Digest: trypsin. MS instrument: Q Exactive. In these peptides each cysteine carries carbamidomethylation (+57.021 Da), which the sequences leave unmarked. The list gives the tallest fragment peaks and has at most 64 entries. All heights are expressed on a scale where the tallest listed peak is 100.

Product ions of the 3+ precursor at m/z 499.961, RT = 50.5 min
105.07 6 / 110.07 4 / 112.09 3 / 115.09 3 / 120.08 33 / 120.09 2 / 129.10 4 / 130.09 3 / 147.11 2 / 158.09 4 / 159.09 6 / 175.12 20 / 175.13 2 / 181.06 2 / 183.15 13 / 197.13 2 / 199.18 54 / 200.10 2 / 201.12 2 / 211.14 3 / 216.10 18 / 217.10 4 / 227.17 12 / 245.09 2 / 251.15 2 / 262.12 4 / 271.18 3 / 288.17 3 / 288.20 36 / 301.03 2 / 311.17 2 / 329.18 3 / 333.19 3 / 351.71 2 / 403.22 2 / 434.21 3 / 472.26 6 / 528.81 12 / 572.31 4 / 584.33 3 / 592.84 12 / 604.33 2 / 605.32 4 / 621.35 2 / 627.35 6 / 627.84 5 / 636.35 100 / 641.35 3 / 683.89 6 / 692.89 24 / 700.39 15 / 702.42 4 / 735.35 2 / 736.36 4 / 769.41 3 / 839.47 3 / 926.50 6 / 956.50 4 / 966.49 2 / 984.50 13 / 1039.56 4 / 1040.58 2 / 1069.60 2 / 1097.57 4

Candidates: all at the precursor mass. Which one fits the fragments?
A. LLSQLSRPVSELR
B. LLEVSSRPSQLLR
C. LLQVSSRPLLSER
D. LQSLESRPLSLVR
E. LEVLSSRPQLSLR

Answer: A

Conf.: 99%
Annotation: imm R-NH3 112.09, y1-NH3+ 158.09, y1+ 175.12, internal PV 197.13, a2+ 199.18, internal LS 201.12, internal SQ 216.10, b2+ 227.17, y2-NH3+ 271.18, y2+ 288.20, internal LSQ-H2O 311.17, internal LSQ 329.18, y8++ 472.26, y9++ 528.81, y10-NH3++ 584.33, y10++ 592.84, y11-H2O++ 627.35, y11-NH3++ 627.84, y11++ 636.35, y12-H2O++ 683.89, y12++ 692.89, y6+ 700.39, y7-NH3+ 839.47, y8-NH3+ 926.50